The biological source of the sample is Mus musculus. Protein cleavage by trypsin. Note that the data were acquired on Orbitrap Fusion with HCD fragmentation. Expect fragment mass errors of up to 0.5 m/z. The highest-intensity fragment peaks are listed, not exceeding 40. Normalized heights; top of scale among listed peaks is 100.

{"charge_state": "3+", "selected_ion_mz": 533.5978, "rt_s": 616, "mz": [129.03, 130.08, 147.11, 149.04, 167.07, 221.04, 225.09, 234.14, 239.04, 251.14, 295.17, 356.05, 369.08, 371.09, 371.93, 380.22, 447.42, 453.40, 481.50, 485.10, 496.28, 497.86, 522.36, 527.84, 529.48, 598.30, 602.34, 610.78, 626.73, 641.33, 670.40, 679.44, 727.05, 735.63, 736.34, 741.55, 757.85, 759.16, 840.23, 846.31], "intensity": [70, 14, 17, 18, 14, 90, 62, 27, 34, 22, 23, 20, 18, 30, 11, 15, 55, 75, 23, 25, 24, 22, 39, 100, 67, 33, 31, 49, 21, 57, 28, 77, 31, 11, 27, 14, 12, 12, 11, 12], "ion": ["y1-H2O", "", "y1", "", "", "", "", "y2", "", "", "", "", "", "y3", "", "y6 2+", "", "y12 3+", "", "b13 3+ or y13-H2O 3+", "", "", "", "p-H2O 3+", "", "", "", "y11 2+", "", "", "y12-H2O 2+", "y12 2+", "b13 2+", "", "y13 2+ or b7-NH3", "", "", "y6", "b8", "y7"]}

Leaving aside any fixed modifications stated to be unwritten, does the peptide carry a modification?
No.

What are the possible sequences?
KLHSSEASHNHHSK (99%)

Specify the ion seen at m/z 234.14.
The peak at m/z 234.14 is assigned to y2, which represents the last 2 residues (SK), charge 1+.